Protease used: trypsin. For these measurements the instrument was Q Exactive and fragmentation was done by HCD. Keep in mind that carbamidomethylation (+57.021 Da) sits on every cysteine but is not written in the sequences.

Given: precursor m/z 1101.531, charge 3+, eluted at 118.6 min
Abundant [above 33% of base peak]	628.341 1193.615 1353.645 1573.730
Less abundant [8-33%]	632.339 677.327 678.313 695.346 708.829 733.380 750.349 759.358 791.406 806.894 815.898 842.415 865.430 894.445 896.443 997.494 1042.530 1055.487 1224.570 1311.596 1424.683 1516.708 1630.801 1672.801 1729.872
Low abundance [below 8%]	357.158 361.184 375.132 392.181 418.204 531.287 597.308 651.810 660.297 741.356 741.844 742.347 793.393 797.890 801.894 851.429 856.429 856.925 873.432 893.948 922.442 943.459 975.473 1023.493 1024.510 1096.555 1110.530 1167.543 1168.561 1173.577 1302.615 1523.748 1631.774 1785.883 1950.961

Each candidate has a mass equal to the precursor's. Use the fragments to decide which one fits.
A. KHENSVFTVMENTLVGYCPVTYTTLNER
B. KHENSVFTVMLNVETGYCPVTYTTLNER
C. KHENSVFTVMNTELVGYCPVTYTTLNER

Best fit: A
The b and y ion matches total 31 for A, 23 for B and 28 for C.

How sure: 99%
Assigned peaks:
- 357.158: internal CPV
- 375.132: internal MEN
- 418.204: y3
- 531.287: y4
- 597.308: y10++
- 632.339: y5
- 651.810: b11++
- 677.327: y11++
- 678.313: b6-NH3
- 695.346: b6
- 708.829: b12++
- 733.380: y6
- 750.349: b13-H2O++
- 759.358: b13++
- 806.894: b14-H2O++
- 815.898: b14++
- 842.415: b7
- 856.429: b15-H2O++
- 856.925: b15-NH3++
- 865.430: b15++
- 893.948: b16++
- 894.445: b16++ isotope
- 896.443: y7
- 943.459: b8
- 975.473: b17++
- 997.494: y8
- 1024.510: b9-H2O
- 1042.530: b9
- 1055.487: b18++
- 1096.555: y9
- 1173.577: b10
- 1193.615: y10
- 1302.615: b11
- 1353.645: y11
- 1516.708: y12
- 1573.730: y13
- 1630.801: b14
- 1672.801: y14
- 1729.872: b15
- 1785.883: y15